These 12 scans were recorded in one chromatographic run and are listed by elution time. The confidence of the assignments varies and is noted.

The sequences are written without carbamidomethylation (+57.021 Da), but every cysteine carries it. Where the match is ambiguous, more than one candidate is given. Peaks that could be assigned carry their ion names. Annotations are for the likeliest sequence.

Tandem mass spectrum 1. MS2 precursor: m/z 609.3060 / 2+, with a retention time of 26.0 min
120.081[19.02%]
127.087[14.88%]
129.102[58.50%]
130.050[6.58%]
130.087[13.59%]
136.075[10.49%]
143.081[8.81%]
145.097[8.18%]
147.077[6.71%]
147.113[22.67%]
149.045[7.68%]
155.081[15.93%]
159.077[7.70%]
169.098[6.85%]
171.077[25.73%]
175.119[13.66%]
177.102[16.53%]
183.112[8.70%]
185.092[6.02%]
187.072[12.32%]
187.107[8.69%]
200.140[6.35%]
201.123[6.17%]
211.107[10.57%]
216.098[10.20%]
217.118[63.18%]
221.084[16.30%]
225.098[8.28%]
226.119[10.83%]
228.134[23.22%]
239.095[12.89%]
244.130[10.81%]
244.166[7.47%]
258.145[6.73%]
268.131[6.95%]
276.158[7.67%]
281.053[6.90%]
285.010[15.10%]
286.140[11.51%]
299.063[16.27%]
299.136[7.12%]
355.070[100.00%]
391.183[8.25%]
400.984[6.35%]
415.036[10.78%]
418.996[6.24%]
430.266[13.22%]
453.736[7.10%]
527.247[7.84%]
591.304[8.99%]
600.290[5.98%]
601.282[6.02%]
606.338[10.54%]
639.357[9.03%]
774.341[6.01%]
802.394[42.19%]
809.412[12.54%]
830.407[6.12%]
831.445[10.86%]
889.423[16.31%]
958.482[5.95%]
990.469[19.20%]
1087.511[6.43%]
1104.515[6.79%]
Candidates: no confident match

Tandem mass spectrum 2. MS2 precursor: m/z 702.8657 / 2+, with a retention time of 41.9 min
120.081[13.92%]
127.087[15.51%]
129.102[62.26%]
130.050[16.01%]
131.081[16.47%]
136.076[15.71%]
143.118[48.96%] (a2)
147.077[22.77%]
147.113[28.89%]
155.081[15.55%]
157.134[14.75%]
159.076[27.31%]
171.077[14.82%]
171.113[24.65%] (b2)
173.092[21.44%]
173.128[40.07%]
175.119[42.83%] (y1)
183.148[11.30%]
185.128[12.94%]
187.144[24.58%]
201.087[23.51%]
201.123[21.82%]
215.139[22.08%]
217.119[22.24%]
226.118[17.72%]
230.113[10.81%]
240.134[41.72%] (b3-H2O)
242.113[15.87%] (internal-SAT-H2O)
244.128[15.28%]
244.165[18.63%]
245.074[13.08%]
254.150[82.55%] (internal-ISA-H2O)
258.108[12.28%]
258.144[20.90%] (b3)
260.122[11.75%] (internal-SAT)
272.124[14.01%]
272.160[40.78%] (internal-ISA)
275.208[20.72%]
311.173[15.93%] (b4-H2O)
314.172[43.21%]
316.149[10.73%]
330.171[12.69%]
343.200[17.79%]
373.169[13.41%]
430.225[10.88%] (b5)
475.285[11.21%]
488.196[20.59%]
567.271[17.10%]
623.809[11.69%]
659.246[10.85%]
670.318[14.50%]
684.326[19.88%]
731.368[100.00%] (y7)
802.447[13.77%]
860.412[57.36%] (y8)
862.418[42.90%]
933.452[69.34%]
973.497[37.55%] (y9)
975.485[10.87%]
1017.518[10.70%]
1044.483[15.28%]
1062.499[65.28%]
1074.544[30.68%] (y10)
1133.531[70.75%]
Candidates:
  GISATIEPATSAER picked at isotope +2 | confident
Explained intensity: 35%
Protein match: Cu(2+)-transporting P-type ATPase (CCC2, A0ABP0AKI7)
Location: 864-877

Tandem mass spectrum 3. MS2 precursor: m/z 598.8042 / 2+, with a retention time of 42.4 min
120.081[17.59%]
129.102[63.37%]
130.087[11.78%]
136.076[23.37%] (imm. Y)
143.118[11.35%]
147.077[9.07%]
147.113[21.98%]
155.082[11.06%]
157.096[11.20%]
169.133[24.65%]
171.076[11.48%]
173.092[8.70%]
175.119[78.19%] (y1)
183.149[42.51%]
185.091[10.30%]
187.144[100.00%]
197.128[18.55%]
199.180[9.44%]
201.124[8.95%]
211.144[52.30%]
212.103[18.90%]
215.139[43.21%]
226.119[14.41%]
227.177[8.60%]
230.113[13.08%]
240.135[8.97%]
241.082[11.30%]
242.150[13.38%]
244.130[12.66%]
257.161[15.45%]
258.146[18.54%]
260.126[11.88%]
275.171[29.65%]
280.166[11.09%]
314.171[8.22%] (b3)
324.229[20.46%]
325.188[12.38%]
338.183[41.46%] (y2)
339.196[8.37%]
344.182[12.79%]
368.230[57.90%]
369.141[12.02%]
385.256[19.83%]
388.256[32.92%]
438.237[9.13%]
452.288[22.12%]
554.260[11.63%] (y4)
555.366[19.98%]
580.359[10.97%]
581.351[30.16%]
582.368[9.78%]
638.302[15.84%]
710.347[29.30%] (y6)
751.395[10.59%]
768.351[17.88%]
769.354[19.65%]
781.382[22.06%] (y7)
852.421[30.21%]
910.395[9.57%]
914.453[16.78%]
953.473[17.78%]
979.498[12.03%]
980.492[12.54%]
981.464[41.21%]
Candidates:
  ALETAGVTDYR picked at isotope +1 | fairly confident
Explained intensity: 16%
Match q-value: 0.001
Protein match: ABC transporter domain-containing protein (SEUCBS140593_008753, A0ABP0CP69)
Location: 764-774

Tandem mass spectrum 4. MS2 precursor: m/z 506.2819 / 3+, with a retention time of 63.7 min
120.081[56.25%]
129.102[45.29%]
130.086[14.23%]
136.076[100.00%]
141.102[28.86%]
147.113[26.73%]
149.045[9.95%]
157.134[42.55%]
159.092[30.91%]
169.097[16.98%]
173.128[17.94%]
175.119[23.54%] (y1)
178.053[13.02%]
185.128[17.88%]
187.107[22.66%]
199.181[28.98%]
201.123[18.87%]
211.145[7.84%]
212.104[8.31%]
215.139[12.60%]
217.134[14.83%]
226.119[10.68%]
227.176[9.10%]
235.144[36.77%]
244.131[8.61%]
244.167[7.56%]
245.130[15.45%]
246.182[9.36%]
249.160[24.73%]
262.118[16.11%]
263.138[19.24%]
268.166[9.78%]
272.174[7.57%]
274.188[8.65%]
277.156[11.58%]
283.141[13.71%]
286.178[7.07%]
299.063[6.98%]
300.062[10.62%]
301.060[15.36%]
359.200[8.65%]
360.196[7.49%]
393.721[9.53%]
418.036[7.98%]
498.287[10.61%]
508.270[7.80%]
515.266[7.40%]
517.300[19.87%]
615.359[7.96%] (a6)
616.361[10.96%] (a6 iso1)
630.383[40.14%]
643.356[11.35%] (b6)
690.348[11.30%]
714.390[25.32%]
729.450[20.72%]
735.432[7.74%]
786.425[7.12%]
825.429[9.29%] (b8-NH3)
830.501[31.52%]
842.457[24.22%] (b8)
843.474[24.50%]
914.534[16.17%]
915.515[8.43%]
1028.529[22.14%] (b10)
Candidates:
  SATVRQQAADLISR picked at isotope +1 | doubtful

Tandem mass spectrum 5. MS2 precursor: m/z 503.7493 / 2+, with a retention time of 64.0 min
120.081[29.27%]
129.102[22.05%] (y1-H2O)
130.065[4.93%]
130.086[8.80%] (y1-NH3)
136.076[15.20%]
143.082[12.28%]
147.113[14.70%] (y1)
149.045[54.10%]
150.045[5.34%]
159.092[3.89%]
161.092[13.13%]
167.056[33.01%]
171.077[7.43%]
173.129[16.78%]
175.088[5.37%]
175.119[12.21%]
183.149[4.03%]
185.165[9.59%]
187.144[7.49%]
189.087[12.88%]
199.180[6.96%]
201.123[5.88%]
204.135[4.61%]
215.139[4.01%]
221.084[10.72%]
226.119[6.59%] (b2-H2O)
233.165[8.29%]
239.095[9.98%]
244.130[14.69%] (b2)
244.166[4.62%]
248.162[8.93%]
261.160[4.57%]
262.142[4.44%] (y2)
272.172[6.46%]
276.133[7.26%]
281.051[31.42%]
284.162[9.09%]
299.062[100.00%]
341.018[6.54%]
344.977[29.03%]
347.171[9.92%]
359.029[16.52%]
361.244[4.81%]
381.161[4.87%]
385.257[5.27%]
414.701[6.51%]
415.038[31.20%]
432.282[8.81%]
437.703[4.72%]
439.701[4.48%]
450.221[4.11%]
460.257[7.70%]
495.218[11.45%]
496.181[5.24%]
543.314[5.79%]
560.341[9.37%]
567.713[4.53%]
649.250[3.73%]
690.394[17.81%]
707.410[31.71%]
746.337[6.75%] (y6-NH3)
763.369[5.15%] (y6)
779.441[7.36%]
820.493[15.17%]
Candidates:
  [+43.0058]-TVQELMDK | doubtful

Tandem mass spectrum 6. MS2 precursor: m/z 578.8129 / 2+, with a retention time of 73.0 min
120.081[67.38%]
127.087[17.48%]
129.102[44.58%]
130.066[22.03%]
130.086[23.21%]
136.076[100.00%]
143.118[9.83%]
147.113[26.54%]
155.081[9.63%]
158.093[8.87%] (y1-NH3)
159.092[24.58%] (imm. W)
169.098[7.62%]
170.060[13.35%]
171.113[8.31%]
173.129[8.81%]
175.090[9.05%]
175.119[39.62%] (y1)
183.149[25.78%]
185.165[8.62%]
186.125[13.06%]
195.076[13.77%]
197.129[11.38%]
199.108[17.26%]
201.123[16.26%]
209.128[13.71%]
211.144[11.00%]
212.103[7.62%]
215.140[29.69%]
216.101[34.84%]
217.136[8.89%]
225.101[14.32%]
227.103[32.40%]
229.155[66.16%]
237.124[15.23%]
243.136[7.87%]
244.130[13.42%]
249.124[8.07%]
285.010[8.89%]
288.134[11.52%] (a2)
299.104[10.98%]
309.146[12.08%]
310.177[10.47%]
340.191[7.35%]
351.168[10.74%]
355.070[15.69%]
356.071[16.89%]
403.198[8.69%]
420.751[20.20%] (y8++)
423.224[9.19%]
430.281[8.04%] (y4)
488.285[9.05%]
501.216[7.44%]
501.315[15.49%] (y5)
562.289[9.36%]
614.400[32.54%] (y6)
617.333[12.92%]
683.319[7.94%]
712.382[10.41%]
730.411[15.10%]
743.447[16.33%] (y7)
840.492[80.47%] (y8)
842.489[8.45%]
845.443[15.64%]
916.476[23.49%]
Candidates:
  WEPELAAAIR picked at isotope +1 | confident
Explained intensity: 21%
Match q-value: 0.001

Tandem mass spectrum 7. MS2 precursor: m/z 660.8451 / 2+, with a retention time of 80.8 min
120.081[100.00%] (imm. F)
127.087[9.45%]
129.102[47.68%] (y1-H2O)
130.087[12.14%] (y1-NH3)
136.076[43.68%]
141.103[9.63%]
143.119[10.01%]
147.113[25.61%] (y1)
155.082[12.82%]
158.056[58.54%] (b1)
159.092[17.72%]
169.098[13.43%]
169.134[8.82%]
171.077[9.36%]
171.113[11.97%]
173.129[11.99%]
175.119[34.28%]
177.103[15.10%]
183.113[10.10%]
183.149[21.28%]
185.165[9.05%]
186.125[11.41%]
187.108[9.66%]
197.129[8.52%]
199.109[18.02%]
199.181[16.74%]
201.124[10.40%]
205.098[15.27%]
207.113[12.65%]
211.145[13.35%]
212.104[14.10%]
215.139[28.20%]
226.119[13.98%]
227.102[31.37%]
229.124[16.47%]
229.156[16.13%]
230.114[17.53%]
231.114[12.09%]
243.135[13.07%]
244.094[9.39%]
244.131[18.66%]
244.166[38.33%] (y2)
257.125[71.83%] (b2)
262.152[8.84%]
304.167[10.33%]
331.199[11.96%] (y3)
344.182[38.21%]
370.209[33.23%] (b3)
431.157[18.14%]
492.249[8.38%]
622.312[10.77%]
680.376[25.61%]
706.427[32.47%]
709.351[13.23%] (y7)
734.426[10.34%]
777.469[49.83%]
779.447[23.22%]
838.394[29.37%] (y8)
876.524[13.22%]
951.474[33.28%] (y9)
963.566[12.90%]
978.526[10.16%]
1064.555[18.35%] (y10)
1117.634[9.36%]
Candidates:
  [+43.0058]-NVLIESSFGSPK | fairly confident
Explained intensity: 37%
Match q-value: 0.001

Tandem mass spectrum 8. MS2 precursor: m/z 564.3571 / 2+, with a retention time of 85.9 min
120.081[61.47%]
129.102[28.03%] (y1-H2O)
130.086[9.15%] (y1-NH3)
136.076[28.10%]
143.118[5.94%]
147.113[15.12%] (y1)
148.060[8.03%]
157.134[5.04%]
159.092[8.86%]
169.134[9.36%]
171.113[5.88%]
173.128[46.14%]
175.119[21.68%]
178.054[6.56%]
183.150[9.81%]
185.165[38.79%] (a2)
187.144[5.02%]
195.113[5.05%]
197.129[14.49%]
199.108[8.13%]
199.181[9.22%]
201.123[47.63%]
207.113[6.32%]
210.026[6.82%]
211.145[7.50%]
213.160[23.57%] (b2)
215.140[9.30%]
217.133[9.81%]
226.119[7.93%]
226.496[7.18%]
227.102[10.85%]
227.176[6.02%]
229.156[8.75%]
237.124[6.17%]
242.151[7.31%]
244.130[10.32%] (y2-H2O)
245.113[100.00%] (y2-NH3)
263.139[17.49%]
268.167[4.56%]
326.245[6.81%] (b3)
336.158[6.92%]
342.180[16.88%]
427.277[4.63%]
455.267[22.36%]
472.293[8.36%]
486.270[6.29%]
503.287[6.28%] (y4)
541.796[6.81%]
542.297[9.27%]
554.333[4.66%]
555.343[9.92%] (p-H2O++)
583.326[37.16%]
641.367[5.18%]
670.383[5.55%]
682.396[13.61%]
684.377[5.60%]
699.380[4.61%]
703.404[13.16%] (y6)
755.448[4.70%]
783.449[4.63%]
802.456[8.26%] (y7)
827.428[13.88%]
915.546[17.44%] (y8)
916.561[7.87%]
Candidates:
  IVLVSLLQN[+0.9840]K | leaning
  IVLVSLLQ[+0.9840]NK | doubtful
The site of the modification is ambiguous.
Protein match: Phosphotransferase (GLK1, A0ABP0CT70)
Location: 315-324

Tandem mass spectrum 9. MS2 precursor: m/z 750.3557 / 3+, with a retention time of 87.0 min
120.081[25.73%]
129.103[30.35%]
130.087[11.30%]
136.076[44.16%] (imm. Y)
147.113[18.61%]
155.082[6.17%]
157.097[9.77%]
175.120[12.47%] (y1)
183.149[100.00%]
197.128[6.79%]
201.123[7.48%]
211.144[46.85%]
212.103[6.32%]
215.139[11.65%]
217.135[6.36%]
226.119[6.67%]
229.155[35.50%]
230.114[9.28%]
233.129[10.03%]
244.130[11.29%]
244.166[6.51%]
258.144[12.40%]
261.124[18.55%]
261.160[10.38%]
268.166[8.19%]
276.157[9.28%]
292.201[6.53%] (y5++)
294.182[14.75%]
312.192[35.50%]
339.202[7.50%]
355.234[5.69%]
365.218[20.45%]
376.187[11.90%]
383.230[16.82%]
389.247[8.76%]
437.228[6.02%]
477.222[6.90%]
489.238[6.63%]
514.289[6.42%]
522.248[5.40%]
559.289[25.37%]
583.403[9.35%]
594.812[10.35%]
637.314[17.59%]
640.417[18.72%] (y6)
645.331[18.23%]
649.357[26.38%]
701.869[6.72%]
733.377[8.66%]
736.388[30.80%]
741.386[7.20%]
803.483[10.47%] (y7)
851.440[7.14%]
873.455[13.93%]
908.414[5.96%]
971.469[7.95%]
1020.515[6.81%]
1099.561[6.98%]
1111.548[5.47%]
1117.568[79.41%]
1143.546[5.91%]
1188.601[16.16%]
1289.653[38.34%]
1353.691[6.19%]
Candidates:
  RLQ[+0.9840]EHDEYDDGSYGPVLVR | doubtful
  RLQEHDEYDDGSYGPVLVR picked at isotope +1 | doubtful
Deamidation and a 13C precursor both add about 1 Da.

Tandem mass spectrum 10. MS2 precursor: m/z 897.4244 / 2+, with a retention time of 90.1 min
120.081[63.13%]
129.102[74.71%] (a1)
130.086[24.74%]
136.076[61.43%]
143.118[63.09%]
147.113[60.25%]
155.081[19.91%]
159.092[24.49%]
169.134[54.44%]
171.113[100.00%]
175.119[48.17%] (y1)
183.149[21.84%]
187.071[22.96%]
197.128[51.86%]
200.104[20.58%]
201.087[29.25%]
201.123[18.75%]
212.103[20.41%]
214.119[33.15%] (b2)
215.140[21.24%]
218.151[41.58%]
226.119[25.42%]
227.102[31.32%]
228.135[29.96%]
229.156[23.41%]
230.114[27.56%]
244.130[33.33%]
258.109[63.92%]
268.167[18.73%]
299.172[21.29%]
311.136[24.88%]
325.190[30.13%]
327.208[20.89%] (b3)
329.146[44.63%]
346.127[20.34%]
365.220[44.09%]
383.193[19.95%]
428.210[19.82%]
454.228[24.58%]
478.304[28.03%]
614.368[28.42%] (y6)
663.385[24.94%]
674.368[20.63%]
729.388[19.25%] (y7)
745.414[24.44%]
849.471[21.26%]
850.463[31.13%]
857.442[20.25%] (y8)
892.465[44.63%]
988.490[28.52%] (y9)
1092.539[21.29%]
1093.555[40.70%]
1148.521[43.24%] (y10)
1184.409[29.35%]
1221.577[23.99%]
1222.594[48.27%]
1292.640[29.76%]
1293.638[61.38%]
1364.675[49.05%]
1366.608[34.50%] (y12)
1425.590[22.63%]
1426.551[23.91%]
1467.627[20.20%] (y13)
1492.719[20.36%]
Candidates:
  [+43.0058]-LGLTSMCMQDSPVGVR | fairly confident
Explained intensity: 17%
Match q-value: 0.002

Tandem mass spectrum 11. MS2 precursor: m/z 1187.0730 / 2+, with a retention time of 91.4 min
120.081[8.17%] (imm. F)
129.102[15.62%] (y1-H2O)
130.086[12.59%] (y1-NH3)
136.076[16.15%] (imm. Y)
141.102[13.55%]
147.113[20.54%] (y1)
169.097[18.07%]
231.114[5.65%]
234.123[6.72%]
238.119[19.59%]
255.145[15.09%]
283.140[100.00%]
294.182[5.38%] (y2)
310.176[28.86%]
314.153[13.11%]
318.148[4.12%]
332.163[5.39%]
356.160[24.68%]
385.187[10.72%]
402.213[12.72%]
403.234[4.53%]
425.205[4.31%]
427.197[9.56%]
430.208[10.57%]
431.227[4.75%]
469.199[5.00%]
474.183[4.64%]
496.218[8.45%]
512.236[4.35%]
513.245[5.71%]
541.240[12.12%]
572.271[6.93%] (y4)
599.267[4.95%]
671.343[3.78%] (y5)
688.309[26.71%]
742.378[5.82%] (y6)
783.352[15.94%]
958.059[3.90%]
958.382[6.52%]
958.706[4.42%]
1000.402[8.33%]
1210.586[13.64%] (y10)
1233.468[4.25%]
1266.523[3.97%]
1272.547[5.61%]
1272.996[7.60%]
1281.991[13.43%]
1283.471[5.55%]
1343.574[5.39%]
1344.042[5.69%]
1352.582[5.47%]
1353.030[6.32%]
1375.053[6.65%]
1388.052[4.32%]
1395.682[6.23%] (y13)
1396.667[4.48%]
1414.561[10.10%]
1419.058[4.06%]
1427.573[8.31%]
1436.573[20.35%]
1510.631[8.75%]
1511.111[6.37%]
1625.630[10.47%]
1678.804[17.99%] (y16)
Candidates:
  LSM[+15.9949]VFTPAN[+0.9840]GGAPEEIAVYDFK | fairly confident
Explained intensity: 19%
Protein match: Isocitrate dehydrogenase [NADP] (IDP2, A0ABP0DL58)
Location: 165-186

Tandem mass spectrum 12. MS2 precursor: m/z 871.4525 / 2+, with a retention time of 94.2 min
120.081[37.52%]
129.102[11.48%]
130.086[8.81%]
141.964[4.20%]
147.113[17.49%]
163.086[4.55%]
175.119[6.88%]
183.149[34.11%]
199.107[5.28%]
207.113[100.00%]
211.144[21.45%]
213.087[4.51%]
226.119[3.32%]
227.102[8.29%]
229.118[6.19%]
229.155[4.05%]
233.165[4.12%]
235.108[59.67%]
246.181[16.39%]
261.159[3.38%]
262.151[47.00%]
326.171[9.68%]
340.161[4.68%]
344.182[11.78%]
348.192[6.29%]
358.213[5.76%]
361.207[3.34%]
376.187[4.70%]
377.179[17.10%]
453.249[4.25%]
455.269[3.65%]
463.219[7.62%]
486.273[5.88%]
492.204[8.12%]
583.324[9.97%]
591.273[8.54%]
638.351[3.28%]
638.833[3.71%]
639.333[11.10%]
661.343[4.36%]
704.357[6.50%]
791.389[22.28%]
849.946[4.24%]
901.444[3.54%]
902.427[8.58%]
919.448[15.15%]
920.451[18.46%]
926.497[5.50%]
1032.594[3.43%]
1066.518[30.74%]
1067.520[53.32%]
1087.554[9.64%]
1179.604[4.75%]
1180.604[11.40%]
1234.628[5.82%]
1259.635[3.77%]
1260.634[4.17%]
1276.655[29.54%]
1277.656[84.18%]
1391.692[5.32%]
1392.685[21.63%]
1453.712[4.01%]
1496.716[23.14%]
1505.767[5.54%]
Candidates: no peptide assigned

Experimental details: Sample from Sporothrix sp. Digested with trypsin. Precursors were fragmented using HCD; instrument: Orbitrap Exploris 480.